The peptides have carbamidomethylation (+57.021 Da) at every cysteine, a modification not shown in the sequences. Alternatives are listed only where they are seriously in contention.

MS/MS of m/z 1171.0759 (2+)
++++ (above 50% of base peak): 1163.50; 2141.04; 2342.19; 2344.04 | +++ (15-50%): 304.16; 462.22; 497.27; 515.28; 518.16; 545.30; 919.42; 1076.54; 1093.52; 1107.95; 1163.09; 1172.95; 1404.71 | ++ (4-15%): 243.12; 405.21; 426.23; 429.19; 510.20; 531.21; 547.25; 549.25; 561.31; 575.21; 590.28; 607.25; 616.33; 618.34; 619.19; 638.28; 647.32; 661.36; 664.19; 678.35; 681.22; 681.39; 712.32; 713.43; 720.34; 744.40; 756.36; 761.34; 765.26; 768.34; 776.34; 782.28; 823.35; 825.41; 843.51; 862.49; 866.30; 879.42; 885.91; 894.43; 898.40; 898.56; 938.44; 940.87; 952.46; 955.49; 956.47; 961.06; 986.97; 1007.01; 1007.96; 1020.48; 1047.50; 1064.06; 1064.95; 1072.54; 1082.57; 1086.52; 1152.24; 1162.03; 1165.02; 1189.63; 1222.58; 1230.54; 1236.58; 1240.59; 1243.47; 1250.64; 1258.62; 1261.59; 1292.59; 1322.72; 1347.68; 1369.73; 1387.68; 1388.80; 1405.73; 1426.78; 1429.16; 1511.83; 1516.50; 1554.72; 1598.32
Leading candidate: SLGASVYCVGVLDFEQAQLER
Confidence: 90%
PTMs: only the fixed ones
Elemental formula: C102H161N27O34S
Error: -2.0 ppm
Share of listed intensity explained: 18%
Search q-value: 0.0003
Protein match: Anthrax toxin receptor 2 (ANTXR2, P58335)
Location: 168-188
Organism: Homo sapiens
Residues whose order the peaks leave open: S1-L2, G3-V6, C8-V9, L12-E15, Q16-A17, Q18-L19, E20-R21
Annotation:
304.16 → y2
545.30 → y4
744.40 → y6
1347.68 → y11
1404.71 → y12
2141.04 → y19
515.28 → b6
678.35 → b7
1093.52 → b11
1387.68 → y12-NH3
497.27 → b6-H2O
919.42 → b9-H2O

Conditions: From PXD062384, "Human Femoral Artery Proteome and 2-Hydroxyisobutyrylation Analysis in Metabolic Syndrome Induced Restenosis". Source organism: Homo sapiens. Proteins were proteolysed with trypsin. Measurements were performed with timsTOF Pro as the instrument. Fragment m/z values are singly charged equivalents where a charge could be assigned, and as recorded otherwise.